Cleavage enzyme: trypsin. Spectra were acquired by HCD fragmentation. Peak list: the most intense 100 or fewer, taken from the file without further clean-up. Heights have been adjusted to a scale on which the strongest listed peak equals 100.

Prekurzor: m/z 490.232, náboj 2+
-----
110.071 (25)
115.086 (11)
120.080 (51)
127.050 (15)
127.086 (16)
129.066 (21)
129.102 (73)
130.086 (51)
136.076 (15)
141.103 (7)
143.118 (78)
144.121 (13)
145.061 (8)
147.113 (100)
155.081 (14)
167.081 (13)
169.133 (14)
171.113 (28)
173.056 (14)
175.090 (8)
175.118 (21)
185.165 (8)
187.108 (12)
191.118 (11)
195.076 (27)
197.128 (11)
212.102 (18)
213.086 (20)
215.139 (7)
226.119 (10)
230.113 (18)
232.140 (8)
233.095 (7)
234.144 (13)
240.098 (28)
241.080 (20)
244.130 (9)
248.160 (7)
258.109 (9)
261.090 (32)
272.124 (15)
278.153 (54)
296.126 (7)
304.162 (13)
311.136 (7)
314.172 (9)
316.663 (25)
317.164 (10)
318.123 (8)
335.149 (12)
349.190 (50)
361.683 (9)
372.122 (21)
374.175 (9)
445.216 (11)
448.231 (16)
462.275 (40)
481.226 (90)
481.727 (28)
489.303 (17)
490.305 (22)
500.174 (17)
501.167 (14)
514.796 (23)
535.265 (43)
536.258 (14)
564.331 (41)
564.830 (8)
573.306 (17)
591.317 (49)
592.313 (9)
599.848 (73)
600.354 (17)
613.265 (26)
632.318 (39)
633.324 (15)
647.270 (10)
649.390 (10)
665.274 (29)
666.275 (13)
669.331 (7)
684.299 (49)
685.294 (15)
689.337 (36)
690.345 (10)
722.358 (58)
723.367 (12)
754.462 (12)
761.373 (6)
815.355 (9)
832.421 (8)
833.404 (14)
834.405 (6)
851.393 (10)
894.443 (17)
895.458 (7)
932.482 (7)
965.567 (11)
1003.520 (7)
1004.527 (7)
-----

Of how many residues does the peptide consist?
A total of 8 residues.

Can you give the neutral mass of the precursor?
Neutral mass: 978.449 Da; formula: (m/z − 1.00728) × 2.

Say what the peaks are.
129.102 y1-H2O, 130.086 y1-NH3, 147.113 y1, 230.113 a2, 240.098 b2-H2O, 241.080 b2-NH3, 258.109 b2, 278.153 y2, 314.172 internal-ELA, 349.190 y3, 361.683 y6^2, 372.122 b3-NH3, 374.175 internal-MEL, 462.275 y4, 481.226 p-H2O^2, 481.727 p-H2O^2+i, 501.167 b4-NH3, 573.306 y5-H2O, 591.317 y5, 613.265 b5-H2O, 684.299 b6-H2O, 722.358 y6, 723.367 y6+i, 851.393 y7

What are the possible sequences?
1) QEMELAMK (confidence 99%)

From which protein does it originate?
Protein RUFY3 (RUFY3, Q7L099, Homo sapiens), residues 371 to 378; the same sequence is also encoded elsewhere (other genes: 1).

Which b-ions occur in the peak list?
b2.

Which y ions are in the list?
y1, y2, y3, y4, y5, y6 and y7.